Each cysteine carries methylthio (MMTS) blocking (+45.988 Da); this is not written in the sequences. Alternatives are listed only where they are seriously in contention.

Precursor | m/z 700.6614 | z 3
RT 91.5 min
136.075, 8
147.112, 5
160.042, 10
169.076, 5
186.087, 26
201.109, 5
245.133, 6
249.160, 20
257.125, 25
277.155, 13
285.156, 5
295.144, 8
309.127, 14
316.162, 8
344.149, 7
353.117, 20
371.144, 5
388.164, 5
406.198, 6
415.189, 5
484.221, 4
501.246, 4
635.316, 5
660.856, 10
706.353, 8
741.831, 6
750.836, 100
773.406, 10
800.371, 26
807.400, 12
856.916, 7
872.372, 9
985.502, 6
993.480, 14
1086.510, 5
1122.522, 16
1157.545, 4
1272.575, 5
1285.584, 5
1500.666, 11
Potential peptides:
1. ANAMLVPMDATITHDDDAAK (confidence 0.99)
Formula: C87H142N24O32S2 | Calculated mass: 2098.9663 Da | Precursor error: -1.9 ppm | Share of listed intensity explained: 56% | Bond coverage: 10 of 19 | Organism: Heligmosomoides polygyrus
Identified fragments:
136.075, 8 "?"
147.112, 5 "y1"
160.042, 10 "?"
169.076, 5 "?"
186.087, 26 "b2"
201.109, 5 "?"
245.133, 6 "internal ML"
249.160, 20 "?"
257.125, 25 "b3"
277.155, 13 "?"
285.156, 5 "?"
295.144, 8 "?"
309.127, 14 "y6-NH3++"
316.162, 8 "?"
344.149, 7 "?"
353.117, 20 "?"
371.144, 5 "b4-NH3"
388.164, 5 "b4"
406.198, 6 "?"
415.189, 5 "?"
484.221, 4 "b5-NH3"
501.246, 4 "b5"
635.316, 5 "?"
660.856, 10 "?"
706.353, 8 "?"
741.831, 6 "y14-H2O++"
750.836, 100 "y14++"
773.406, 10 "?"
800.371, 26 "y15++"
807.400, 12 "?"
856.916, 7 "y16++"
872.372, 9 "y8"
985.502, 6 "?"
993.480, 14 "?"
1086.510, 5 "y10"
1122.522, 16 "?"
1157.545, 4 "y11"
1272.575, 5 "y12"
1285.584, 5 "?"
1500.666, 11 "y14"

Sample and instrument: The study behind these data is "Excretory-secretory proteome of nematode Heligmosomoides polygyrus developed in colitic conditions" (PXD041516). Source species: Heligmosomoides polygyrus bakeri. Enzymatic digestion was performed using trypsin. The instrument in this experiment was LTQ Orbitrap Elite.